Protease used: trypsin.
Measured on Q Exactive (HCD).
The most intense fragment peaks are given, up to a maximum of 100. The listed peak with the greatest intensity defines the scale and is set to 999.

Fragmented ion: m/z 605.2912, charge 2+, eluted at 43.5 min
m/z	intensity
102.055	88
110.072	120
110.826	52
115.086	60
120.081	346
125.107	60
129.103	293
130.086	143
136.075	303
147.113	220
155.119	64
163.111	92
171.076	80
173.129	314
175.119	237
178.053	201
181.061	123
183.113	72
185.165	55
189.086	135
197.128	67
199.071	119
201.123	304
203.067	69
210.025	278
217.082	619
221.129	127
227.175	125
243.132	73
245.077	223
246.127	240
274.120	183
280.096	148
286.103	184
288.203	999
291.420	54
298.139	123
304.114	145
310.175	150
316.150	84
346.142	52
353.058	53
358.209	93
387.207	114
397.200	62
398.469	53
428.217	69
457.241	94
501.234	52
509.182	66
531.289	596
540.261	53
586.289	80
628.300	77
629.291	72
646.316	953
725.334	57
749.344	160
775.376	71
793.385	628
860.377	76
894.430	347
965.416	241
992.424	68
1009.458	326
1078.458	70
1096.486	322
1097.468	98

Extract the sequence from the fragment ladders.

The precursor, m/z 605.2912 with charge state 2+, has neutral mass 1208.568 Da.

From the C-terminus, the y series, with water plus one proton (19.018) as its origin:
y1 175.119: +156.101 = R
y2 288.203: +113.084 = L/I
y(n) 531.289: +243.086 = a mass that would fit D + Q, or E + N, or G + W
y(n) 646.316: +115.027 = possibly D
y(n) 793.385: +147.069 = F
y(n) 894.430: +101.045 = T
y(n) 1009.458: +115.028 = D
y(n) 1096.486: +87.028 = S
From the final y ion to the full peptide (MH+): 113.09 = L/I

b-ion series, N-terminus onward, starting at 1.007 (a proton):
b2 201.123: +200.116 = a mass that would fit L/I + S, or T + V
b3 316.150: +115.027 = D

Putting the steps together: LSDTF{115.027}{243.086}LR. This is not a full sequence. L = Leu or Ile.

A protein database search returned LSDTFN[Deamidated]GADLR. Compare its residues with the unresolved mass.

- N[Deamidated]: calculated 115.027, observed 115.027
- GAD: calculated 243.086, observed 243.086
Total: 1208.567 Da calculated, 1208.568 Da from the precursor.

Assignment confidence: high, 99%
Ion assignments: 120.081 is imm F, 173.129 is a2, 175.119 is y1, 183.113 is b2-18, 189.086 is int. DT-28, 199.071 is int. DT-18, 201.123 is b2, 203.067 is int. SD, 217.082 is int. DT, 286.103 is int. SDT-18, 288.203 is y2, 298.139 is b3-18, 304.114 is int. SDT, 316.150 is b3, 457.241 is y4-17, 531.289 is y5, 628.300 is y6-18, 629.291 is y6-17, 646.316 is y6, 775.376 is y7-18, 793.385 is y7, 894.430 is y8, 992.424 is y9-17, 1009.458 is y9, 1096.486 is y10